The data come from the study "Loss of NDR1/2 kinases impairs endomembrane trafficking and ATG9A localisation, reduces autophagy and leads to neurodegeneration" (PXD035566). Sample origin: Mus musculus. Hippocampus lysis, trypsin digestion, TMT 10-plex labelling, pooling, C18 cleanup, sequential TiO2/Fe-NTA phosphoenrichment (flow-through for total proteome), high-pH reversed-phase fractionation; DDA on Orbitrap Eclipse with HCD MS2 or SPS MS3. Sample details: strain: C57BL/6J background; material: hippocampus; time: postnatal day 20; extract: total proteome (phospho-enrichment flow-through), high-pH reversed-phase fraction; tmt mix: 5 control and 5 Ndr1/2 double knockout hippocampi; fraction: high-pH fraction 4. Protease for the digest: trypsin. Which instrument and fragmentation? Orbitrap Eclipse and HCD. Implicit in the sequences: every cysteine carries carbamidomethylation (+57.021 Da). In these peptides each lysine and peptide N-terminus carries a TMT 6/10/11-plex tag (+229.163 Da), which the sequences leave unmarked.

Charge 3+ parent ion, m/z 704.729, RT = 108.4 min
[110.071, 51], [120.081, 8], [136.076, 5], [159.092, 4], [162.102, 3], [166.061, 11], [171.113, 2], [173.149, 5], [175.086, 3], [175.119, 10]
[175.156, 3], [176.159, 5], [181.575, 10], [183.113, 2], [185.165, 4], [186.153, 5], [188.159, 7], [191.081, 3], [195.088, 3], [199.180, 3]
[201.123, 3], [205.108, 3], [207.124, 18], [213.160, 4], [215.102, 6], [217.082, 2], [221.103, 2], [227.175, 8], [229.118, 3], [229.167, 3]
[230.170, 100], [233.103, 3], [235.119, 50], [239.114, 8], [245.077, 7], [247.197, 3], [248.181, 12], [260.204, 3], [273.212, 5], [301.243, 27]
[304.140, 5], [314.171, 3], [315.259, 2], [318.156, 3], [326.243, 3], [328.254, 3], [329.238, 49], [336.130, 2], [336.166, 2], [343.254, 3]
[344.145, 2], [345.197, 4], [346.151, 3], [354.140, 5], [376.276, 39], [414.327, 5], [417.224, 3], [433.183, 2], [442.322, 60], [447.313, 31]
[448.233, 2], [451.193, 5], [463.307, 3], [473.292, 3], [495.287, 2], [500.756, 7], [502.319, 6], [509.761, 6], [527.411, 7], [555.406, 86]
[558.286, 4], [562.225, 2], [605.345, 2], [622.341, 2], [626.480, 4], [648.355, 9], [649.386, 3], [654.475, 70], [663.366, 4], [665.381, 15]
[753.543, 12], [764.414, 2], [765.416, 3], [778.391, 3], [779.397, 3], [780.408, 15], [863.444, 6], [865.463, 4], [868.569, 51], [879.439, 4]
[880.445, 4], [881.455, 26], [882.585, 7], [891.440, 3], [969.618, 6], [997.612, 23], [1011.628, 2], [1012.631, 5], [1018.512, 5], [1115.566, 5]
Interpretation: VLLVVDEPHTDW(+31.99)AK (good)
Share of listed intensity explained: 80% | Backbone bonds with an ion: 13 of 13 | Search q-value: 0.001 | Protein's organism: Mus musculus | Order not fixed by the main ion series: none
Ions assigned: y1 376.28, y2 447.31, y3 665.38, y4 780.41, y5 881.46, y6 1018.51, y6^2+ 509.76, y7 1115.57, y7^2+ 558.29, y11^2+ 779.40, b1 329.24, b2 442.32, b3 555.41, b4 654.48, b5 753.54, b6 868.57, b7 997.61, y3-17 648.36, y5-18 863.44, y6-18^2+ 500.76, a1 301.24, a2 414.33, a3 527.41, a4 626.48, a7 969.62, int LV-28 185.17, int LL-28 199.18, int PH-28 207.12, int LV 213.16, int VD 215.10, int TD 217.08, int HT-18 221.10, int LL 227.18, int PH 235.12, int HT 239.11, int DE 245.08, int VVD 314.17, int PHT-18 318.16, int LLV 326.24, int HTD-18 336.13, int PHT 336.17, int VDE 344.15, int HTD 354.14, int PHTD 451.19, immonium H 110.07, immonium W 159.09, cleaved tag 230.17